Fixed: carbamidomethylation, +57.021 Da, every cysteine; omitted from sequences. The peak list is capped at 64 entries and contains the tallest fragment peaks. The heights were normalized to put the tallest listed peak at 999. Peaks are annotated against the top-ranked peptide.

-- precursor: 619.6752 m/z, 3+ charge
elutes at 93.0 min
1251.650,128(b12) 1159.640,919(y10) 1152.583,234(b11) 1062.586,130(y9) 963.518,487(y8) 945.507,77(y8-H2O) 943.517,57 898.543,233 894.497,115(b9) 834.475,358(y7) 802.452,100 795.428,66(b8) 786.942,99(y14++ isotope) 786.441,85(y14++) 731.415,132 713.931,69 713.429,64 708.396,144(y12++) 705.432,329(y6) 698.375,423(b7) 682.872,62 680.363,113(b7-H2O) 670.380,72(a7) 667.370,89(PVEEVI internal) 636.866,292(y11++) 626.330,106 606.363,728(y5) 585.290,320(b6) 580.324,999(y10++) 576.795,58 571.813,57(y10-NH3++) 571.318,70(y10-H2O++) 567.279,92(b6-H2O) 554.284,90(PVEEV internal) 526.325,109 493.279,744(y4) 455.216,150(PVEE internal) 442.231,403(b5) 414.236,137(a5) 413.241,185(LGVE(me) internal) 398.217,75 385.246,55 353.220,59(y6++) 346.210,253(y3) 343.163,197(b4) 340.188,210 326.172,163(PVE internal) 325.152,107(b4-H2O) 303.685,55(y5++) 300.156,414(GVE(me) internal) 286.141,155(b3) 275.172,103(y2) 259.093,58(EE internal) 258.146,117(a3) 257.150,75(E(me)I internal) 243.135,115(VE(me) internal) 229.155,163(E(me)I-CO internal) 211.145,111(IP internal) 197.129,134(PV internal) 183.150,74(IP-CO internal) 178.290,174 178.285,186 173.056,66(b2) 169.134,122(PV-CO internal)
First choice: GDLGVE(me)IPVEEVIFAQK 90%
Modifications: methylation on E6; Molecular formula: C85H137N19O27; Neutral mass: 1856.004 Da; Order taken from the database: G1-D2, Q16-K17

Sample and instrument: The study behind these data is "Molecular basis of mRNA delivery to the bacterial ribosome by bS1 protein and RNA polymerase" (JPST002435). The sample under study is from Escherichia coli. Sample conditions: fraction: peptide SEC fraction 8. Proteins were subjected to digestion with trypsin. The measurements used Orbitrap Fusion Lumos as the mass spectrometer and HCD for fragmentation.